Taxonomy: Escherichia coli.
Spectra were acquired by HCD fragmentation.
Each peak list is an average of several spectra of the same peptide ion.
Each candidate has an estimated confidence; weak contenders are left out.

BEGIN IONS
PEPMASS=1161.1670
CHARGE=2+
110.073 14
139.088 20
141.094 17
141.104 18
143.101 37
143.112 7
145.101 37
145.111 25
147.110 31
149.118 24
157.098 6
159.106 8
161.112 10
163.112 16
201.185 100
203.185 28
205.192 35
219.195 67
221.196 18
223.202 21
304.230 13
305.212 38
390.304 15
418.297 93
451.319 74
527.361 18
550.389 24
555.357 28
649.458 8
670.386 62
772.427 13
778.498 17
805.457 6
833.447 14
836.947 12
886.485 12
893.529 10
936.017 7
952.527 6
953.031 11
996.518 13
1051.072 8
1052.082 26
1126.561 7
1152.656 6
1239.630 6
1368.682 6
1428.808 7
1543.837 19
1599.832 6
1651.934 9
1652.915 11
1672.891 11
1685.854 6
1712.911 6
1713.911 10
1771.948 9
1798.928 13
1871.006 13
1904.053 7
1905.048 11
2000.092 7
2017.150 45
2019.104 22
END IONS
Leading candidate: (+304.21)-LHDYYK(+304.21)DEVVK(+304.21) - 0.99
PTMs: an iTRAQ 8-plex tag on the N-terminus, an iTRAQ 8-plex tag on K6 and an iTRAQ 8-plex tag on K11 | Calculated monoisotopic mass: 2320.3195 Da | Bonds covered: 10 of 10 | Taxon: Escherichia coli | Order taken from the database: none
Labelled peaks: immonium H (110.073), cleaved tag (305.212), a1 (390.304), b1 (418.297), y1 (451.319), a2 (527.361), y2 (550.389), b2 (555.357), y3 (649.458), b3 (670.386), b7 2+ (772.427), y4 (778.498), a4 (805.457), b4 (833.447), b8 2+ (836.947), b9 2+ (886.485), y5 (893.529), b10 2+ (936.017), y10 2+ (952.527), y10 2+ isotope (953.031), b5 (996.518), precursor-NH3 2+ (1152.656), b6 (1428.808), b7 (1543.837), y8 (1651.934), y8 isotope (1652.915), b8 (1672.891), b9 (1771.948), b10 (1871.006), y10 (1904.053), y10 isotope (1905.048)